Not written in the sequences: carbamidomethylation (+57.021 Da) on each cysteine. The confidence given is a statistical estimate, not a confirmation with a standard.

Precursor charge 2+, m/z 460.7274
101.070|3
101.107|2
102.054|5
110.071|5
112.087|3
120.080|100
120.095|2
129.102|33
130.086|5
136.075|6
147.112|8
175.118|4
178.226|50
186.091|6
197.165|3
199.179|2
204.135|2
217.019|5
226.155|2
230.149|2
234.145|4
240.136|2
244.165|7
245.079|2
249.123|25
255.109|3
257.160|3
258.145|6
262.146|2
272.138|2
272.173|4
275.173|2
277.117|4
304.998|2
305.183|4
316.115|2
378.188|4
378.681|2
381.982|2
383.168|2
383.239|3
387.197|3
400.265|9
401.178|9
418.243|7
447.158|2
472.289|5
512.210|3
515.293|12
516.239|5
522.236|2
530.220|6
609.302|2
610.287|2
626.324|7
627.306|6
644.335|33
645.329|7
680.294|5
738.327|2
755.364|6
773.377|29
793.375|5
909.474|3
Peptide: FEEDRPK - 99%
Modified residues: none; Chemical formula: C40H61N11O14; Intensity explained: 64%; Cleavages seen: 6 of 6; Peptide ends: one end was not made by the enzyme; Residues whose order the peaks leave open: none
Fragment annotation: 101.107 = K immonium; 102.054 = E immonium; 112.087 = R-NH3 immonium; 120.080 = F immonium; 129.102 = y1-H2O; 130.086 = y1-NH3; 147.112 = y1; 226.155 = y2-H2O; 244.165 = y2; 245.079 = int(ED); 249.123 = a2; 277.117 = b2; 378.188 = y6-H2O^2; 378.681 = y6-NH3^2; 383.168 = int(EDR-H2O); 383.239 = y3-NH3; 400.265 = y3; 401.178 = int(EDR); 515.293 = y4; 530.220 = int(EEDR); 626.324 = y5-H2O; 627.306 = y5-NH3; 644.335 = y5; 755.364 = y6-H2O; 773.377 = y6

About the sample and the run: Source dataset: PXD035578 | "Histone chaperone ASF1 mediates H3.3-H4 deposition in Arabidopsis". Source organism: Arabidopsis thaliana. The study asks whether the Arabidopsis histone chaperone ASF1 works with the HIRA (H3.3) or CAF-1 (H3.1) deposition pathway. Immunoprecipitation-mass spectrometry of tagged ASF1A and ASF1B from inflorescences identified interacting proteins, alongside genetic, chromatin and transcriptomic analyses of asf1 mutants. Co-immunoprecipitation of epitope-tagged ASF1 from young inflorescences; urea digestion with Lys-C and trypsin; C18 desalting; 140 min nano-LC gradient on an in-house ReproSil C18 column; Orbitrap Fusion/Lumos MS/MS. Experimental condition: strain: Col-0; method: IP-MS, 140 min gradient, Orbitrap. Proteins were digested with trypsin. Precursors were fragmented using HCD.